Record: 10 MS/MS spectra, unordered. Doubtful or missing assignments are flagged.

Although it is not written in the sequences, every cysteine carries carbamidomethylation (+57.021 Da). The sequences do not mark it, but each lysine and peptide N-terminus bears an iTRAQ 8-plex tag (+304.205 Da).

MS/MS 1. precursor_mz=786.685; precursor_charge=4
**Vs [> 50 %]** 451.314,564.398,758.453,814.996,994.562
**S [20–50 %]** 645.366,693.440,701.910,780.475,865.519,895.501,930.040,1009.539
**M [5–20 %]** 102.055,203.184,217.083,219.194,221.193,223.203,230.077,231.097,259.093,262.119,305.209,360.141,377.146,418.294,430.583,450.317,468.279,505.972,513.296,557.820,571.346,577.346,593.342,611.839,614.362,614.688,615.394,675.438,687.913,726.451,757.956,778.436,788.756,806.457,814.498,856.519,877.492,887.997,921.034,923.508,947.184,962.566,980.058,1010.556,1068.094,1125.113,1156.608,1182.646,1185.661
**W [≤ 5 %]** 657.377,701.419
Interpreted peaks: 102.055: immonium E | 217.083: int SE | 230.077: int ND | 231.097: int TE | 259.093: int EE | 262.119: int FN | 305.209: whole tag | 360.141: int TEE | 377.146: int FND | 451.314: y(1) | 564.398: y(2) | 645.366: b(5)++ | 675.438: y(3)-H2O | 693.440: y(3) | 701.910: b(6)++ | 758.453: b(7)++ | 780.475: y(4) | 814.996: b(8)++ | 856.519: b(9)-H2O++ | 865.519: b(9)++ | 877.492: y(5)-H2O | 895.501: y(5) | 921.034: b(10)-H2O++ | 930.040: b(10)++ | 994.562: b(11)++ | 1009.539: y(6) | 1068.094: b(12)++ | 1125.113: b(13)++ | 1156.608: y(7)
Assignment: KYEIM[+15.9949]ILLTEEFNDSELK, probability 99%
Protein match: Small ribosomal subunit protein bS6c (rps6, A0T0L0); Measured neutral mass: 3142.711 Da

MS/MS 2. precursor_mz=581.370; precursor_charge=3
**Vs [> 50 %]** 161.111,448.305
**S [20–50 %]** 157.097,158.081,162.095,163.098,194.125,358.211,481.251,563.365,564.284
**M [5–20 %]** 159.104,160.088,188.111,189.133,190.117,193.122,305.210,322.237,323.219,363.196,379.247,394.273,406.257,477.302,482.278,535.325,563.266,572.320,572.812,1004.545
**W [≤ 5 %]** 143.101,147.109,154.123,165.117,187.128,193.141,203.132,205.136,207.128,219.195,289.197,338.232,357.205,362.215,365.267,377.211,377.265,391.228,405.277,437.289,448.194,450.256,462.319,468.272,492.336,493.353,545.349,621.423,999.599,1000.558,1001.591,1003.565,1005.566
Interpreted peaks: -
Assignment: unassigned
Measured neutral mass: 1741.088 Da

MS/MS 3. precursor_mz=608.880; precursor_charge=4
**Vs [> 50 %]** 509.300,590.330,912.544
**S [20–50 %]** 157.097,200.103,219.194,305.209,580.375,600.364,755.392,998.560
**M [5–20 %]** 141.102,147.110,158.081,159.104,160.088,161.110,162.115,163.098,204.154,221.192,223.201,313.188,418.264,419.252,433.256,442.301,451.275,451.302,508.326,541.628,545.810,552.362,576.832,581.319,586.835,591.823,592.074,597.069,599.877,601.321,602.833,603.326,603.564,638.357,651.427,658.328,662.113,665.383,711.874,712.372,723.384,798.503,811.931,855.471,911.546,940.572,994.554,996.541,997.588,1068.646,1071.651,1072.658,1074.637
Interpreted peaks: -
Assignment: no reliable match
Measured neutral mass: 2431.491 Da

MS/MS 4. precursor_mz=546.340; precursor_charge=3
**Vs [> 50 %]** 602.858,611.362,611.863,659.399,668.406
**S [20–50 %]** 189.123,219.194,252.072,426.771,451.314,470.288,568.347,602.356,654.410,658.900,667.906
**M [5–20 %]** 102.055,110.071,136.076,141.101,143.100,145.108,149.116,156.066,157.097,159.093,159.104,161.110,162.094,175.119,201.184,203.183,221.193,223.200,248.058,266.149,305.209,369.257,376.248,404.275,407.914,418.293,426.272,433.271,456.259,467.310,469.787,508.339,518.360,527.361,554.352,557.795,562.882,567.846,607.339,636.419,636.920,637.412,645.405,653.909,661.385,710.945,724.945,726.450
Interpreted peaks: 189.123: y(2) | 305.209: whole tag | 369.257: b(1)++ | 426.771: b(2)++ | 470.288: b(3)++ | 568.347: b(5)++ | 602.858: b(6)-H2O++ | 611.863: b(6)++ | 659.399: b(7)-H2O++ | 668.406: b(7)++ | 724.945: b(8)++
Assignment: KDSPVSLIVA, probability 80%
Measured neutral mass: 1635.998 Da

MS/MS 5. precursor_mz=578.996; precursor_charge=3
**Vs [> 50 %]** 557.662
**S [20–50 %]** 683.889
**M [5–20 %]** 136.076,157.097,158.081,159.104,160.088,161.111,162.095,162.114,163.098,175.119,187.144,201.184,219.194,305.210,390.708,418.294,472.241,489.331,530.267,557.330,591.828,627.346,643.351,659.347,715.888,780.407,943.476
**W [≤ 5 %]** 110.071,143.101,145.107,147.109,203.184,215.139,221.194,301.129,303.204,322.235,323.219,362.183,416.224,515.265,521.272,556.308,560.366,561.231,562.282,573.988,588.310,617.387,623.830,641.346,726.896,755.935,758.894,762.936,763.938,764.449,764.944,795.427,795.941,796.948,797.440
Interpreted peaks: 136.076: immonium Y | 175.119: y(1) | 305.210: whole tag | 416.224: y(9)+++ | 418.294: b(1) | 489.331: b(2) | 556.308: y(8)-CH4SO++ | 557.662: parent-CH4SO+++ | 560.366: b(3) | 588.310: y(8)++ | 591.828: y(9)-CH4SO++ | 617.387: b(4) | 623.830: y(9)++ | 627.346: y(10)-CH4SO++ | 659.347: y(10)++
Assignment: LAAGYSGGM[+15.9949]KR, probability 55%
Measured neutral mass: 1733.966 Da

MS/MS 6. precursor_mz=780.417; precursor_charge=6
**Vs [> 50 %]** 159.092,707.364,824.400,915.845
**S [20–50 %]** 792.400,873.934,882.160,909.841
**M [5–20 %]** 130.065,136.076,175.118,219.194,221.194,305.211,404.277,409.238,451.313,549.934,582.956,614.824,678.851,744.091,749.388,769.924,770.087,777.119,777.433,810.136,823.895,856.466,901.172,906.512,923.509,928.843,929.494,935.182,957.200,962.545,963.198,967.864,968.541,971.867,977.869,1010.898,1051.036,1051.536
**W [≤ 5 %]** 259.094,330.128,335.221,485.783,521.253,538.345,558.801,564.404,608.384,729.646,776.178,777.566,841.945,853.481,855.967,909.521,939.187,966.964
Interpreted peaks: 136.076: immonium Y | 159.092: immonium W | 175.118: y(1) | 305.211: whole tag | 404.277: b(1) | 485.783: y(5)++ | 549.934: y(11)+++ | 582.956: y(12)+++ | 614.824: y(7)++ | 678.851: y(8)++ | 707.364: y(9)++ | 744.091: b(16)+++ | 777.119: b(17)+++ | 792.400: y(11)-CH4SO++ | 810.136: b(18)+++ | 824.400: y(11)++ | 873.934: y(12)++ | 882.160: b(20)+++ | 915.845: b(21)+++ | 966.964: y(13)++ | 977.869: b(22)+++ | 1010.898: b(23)+++
Assignment: VQTTTVAAEAVKDAHVVVTDTWVSM[+15.9949]GQEEEYAKR, probability 30%
Measured neutral mass: 4676.458 Da

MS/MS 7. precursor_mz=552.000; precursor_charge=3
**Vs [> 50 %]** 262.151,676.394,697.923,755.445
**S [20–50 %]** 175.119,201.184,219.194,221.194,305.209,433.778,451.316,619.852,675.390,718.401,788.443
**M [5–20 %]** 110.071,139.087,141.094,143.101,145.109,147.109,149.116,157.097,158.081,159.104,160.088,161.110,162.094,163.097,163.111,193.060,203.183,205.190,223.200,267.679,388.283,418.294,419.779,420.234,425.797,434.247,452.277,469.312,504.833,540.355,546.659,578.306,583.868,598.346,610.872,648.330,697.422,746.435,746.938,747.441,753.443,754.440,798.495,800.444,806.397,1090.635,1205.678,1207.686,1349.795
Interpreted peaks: 175.119: y(1) | 433.778: b(2)++ | 434.247: b(1) | 578.306: y(5) | 610.872: y(8)++ | 788.443: y(7)
Assignment: EKPLFANAR, probability 45%
Measured neutral mass: 1652.978 Da

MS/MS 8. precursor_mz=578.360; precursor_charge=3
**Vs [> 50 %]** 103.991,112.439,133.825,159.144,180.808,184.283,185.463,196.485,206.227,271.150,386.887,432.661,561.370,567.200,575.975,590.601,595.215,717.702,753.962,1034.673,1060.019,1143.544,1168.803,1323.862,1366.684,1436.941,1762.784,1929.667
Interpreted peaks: -
Assignment: not identified
Measured neutral mass: 1732.058 Da

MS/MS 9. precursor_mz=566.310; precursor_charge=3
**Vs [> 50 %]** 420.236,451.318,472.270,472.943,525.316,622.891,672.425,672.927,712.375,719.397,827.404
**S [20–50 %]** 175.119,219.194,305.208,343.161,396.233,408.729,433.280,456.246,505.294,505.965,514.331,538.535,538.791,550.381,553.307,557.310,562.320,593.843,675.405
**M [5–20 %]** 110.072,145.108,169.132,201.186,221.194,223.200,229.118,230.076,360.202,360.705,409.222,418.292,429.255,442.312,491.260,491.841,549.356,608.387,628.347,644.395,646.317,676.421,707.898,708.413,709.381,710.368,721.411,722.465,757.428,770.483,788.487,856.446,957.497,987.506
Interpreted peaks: -
Assignment: unknown
Measured neutral mass: 1695.908 Da

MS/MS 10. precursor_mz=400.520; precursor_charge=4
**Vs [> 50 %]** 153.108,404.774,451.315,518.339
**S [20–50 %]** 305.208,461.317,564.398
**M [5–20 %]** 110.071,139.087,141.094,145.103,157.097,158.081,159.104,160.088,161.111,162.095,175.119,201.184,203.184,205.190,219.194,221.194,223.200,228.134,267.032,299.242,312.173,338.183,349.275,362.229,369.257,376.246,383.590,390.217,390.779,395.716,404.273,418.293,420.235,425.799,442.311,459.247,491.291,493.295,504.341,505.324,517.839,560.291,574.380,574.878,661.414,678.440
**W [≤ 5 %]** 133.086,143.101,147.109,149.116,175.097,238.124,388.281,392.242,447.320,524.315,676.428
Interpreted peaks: 228.134: int LGG | 305.208: whole tag | 369.257: b(1)++ | 425.799: b(2)++ | 451.315: y(1) | 518.339: b(5)++ | 564.398: y(2) | 574.878: b(6)++
Assignment: KLGGALK, probability 40%
Measured neutral mass: 1598.051 Da

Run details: The material is from Phaeodactylum tricornutum. Protease: trypsin. Mass spectrometer used: LTQ Orbitrap Velos.